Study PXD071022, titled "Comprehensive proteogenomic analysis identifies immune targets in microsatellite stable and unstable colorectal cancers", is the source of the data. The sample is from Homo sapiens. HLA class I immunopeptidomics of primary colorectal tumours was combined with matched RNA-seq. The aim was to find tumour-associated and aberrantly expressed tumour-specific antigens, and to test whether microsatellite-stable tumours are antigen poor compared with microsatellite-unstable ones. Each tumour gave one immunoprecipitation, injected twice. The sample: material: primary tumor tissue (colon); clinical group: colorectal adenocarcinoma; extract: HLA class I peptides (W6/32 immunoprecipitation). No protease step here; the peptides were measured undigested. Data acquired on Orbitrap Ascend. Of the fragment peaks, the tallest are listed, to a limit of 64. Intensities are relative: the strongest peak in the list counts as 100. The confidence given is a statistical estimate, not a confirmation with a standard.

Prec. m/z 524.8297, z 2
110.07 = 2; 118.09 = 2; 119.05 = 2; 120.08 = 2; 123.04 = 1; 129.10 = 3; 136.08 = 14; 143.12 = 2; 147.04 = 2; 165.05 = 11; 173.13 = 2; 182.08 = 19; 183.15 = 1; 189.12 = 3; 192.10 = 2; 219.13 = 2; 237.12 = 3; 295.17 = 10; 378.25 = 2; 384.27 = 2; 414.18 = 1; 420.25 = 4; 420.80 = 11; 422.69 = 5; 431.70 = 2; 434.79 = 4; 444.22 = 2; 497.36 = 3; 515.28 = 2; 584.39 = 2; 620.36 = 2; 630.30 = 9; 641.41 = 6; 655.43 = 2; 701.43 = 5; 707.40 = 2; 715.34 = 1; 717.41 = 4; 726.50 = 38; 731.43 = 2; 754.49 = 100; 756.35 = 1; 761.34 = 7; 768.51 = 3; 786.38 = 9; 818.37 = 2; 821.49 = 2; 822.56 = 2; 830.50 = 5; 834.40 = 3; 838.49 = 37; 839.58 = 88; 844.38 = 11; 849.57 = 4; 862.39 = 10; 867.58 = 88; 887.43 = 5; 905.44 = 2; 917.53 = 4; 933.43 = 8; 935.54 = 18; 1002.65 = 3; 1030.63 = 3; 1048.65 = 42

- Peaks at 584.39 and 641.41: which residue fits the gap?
  The gap comes to 57.02. The residue that fits is glycine (G), residue mass 57.02.

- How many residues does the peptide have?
  9 amino acid residues.

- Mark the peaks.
  182.08,y1 +Y
295.17,y2 +I
821.49,y7
384.27,b3 +VKR
497.36,b4 +I
584.39,b5 +S
641.41,b6 +G
754.49,b7 +L
867.58,b8 +I
849.57,b8-H2O
726.50,a7
839.58,a8
1048.65,parent
136.08,Y immonium

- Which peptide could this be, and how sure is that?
  VKRISGLIY, probability 0.99

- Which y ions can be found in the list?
  y1, y2 and y7.

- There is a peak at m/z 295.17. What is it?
  Peak at m/z 295.17, assigned y2: the last 2 residues (IY), charge 1+.